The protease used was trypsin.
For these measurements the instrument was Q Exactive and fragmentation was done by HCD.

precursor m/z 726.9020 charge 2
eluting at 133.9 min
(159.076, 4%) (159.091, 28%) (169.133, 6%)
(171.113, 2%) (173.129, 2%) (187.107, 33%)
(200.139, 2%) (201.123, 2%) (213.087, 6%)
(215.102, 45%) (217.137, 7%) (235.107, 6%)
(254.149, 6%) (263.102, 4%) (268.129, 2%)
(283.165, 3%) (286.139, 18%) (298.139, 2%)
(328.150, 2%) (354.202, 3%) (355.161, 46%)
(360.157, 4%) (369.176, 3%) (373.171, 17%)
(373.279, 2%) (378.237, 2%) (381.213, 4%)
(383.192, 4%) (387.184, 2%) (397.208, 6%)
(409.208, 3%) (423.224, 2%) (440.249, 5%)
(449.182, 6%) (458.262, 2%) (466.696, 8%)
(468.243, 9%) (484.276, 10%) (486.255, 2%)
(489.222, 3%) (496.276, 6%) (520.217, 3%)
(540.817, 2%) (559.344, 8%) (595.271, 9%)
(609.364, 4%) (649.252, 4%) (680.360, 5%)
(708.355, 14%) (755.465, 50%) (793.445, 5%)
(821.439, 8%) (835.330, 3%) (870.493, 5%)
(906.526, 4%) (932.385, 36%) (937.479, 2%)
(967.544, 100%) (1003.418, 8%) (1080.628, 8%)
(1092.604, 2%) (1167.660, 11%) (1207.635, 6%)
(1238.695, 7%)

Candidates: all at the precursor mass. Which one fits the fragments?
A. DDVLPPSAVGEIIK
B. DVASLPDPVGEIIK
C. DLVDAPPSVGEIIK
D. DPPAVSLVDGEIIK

DVASLPDPVGEIIK, listed as B. b and y ions matched in the spectrum: 2 for A, 15 for B, 3 for C and 4 for D.

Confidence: 0.99
Identified fragments: 967.544 -> y9; 755.465 -> y7; 355.161 -> b4-H2O; 215.102 -> b2; 187.107 -> a2; 286.139 -> b3; 373.171 -> b4; 1167.660 -> y11; 484.276 -> y9 2+; 595.271 -> internal-PDPVGE; 468.243 -> b5-H2O; 1080.628 -> y10; 559.344 -> y5; 1238.695 -> y12; 254.149 -> internal-PVG; 213.087 -> internal-PD; 496.276 -> internal-PVGEI; 870.493 -> y8; 383.192 -> internal-PVGE; 159.076 -> internal-AS; 609.364 -> internal-PVGEII; 369.176 -> internal-DPVG; 409.208 -> internal-PDPV; 373.279 -> y3; 378.237 -> y7 2+; 201.123 -> internal-SL; 458.262 -> a5; 486.255 -> b5; 540.817 -> y10 2+; 268.129 -> b3-H2O; 423.224 -> internal-LPDP; 173.129 -> internal-SL-CO; 171.113 -> internal-VA